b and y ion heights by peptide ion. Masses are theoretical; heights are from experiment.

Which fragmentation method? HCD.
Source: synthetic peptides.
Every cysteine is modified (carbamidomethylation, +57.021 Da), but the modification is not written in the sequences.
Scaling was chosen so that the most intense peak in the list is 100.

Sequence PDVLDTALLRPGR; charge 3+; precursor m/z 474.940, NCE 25
213.087 40 b_2+
312.155 18 b_3+
329.193 3 y_3+
391.753 1 y_7++
425.239 3 b_4+
442.277 26 y_8++
499.791 41 y_9++
540.266 4 b_5+
547.814 1 b_10++
556.333 75 y_10++
605.867 91 y_11++
663.380 100 y_12++

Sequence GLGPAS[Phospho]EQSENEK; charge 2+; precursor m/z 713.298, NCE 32
147.113 41 y_1+
171.113 32 b_2+
228.134 24 b_3+
276.155 15 y_2+
390.198 35 y_3+
396.224 11 b_5+
519.241 18 y_4+
599.735 100 y_10++
606.273 78 y_5+
628.246 92 y_11++
734.332 47 y_6+
863.374 37 y_7+
1030.372 29 y_8+
1101.410 17 y_9+
1198.462 10 y_10+
1255.484 11 y_11+

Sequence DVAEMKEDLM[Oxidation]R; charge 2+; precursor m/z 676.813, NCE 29
175.119 16 y_1+
215.103 77 b_2+
286.140 55 b_3+
322.154 4 y_2+
404.205 8 y_6++
415.182 58 b_4+
435.238 28 y_3+
469.725 27 y_7++
534.247 20 y_8++
546.223 9 b_5+
550.265 20 y_4+
569.765 100 y_9++
619.299 36 y_10++
679.308 57 y_5+
803.360 9 b_7+
807.403 55 y_6+
918.387 19 b_8+
938.443 54 y_7+
1031.471 2 b_9+
1067.486 22 y_8+
1138.523 27 y_9+